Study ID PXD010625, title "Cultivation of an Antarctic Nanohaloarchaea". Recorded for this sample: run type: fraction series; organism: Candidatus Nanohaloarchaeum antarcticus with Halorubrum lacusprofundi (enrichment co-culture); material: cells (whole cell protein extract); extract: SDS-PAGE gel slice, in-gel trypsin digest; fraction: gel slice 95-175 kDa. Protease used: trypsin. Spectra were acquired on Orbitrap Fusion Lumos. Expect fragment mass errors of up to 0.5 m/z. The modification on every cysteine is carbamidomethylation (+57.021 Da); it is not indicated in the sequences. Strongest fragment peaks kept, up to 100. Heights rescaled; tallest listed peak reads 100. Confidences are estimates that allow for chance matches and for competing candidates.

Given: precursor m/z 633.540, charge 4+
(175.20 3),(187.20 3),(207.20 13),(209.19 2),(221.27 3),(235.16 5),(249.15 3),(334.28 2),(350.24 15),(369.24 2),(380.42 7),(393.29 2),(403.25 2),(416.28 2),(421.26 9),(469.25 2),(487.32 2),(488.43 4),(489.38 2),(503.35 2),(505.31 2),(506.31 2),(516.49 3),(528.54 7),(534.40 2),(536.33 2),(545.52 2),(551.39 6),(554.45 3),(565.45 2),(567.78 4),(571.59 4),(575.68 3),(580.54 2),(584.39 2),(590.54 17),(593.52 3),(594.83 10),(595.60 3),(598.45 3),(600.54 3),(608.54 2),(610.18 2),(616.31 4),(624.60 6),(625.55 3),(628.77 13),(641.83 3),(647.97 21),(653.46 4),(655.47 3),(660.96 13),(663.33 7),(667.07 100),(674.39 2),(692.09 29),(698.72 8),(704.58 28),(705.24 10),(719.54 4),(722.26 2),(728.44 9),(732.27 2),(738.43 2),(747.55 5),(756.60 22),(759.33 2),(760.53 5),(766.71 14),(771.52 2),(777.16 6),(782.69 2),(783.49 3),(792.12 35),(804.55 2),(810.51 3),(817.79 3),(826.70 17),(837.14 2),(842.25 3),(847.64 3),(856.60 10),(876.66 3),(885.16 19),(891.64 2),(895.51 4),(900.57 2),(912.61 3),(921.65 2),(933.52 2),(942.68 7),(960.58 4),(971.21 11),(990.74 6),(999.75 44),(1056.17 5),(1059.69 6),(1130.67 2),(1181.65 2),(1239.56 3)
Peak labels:
y1: 175.20
y6: 759.33
y13^2: 692.09
y14^2: 756.60
y15^2: 792.12
y16^2: 856.60
y17^2: 885.16
y17^3: 590.54
y18^2: 942.68
y18^3: 628.77
y19^2: 971.21
y19^3: 647.97
y20^2: 999.75
y20^3: 667.07
y22^3: 728.44
y23^3: 766.71
b2: 235.16
b3: 350.24
b4: 421.26
b5: 534.40
y20-H2O^3: 660.96
a2: 207.20
b13-H2O^2 or y11^2: 594.83
y21^3 or b22-H2O^3: 704.58
Proposed peptides:
#1 SFDALGGDGEAEGHSGAVDAERLDR (very high)
Backbone bonds with an ion: 13 of 24
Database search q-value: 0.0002
Measured neutral mass: 2530.131 Da
Order not shown by the fragments: S1-F2, G13-D19, A20-D24